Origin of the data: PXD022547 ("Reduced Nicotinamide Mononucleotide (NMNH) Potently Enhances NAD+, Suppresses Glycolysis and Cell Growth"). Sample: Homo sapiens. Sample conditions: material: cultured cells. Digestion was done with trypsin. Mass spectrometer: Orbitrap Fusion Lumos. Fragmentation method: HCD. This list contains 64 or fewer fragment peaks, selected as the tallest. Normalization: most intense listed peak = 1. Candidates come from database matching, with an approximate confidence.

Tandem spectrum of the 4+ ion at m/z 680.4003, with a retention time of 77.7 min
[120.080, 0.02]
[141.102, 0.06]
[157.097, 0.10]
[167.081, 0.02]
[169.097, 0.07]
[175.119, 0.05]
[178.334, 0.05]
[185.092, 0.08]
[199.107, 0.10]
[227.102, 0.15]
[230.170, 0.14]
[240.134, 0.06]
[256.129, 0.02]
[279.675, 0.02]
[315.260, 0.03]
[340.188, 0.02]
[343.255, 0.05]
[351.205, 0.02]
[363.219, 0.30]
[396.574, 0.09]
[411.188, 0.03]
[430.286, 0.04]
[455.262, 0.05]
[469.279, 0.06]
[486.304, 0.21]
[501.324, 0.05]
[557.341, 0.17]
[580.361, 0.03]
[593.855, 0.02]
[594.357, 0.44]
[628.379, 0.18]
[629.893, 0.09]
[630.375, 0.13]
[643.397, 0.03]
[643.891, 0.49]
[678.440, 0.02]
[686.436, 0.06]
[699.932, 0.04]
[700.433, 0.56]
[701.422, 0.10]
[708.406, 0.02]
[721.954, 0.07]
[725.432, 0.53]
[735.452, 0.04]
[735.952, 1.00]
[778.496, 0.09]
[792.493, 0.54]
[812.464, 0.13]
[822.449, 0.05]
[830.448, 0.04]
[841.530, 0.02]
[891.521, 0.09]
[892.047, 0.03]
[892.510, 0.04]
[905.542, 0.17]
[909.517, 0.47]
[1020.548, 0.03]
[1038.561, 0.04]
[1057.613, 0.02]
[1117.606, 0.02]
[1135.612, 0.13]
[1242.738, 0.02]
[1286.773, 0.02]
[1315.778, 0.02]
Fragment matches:
141.102,int(PA-CO)
157.097,int(PS-CO)
167.081,int(PS-H2O)
169.097,int(PA)
175.119,y1
185.092,int(PS)
199.107,int(PT)
227.102,int(PE)
230.170,cleaved tag
240.134,int(PAA)
256.129,int(SPA)
315.260,a1
340.188,int(LPE)
343.255,b1
363.219,y7²⁺
411.188,int(PEPS)
430.286,b2
455.262,y9²⁺
469.279,y4-NH3
486.304,y4
501.324,b3
557.341,y5
594.357,b7²⁺
628.379,y6
643.891,b8²⁺
700.433,b9²⁺
708.406,y7-NH3
725.432,y7
735.952,b10²⁺
792.493,b11²⁺
812.464,y8
830.448,b6
905.542,b13²⁺
909.517,y9
1020.548,y10-H2O
1038.561,y10
1117.606,y11-H2O
1135.612,y11
1286.773,b8
Match: (tmt)-LSAEAEK(tmt)VLALPEPSPAAPTLR
Conf.: 99%
Precursor mass error: -0.4 ppm
Share of listed intensity explained: 85%
Protein: Plectin (PLEC, Q15149)
Protein positions: 1180-1201
Precursor neutral mass: 2717.572 Da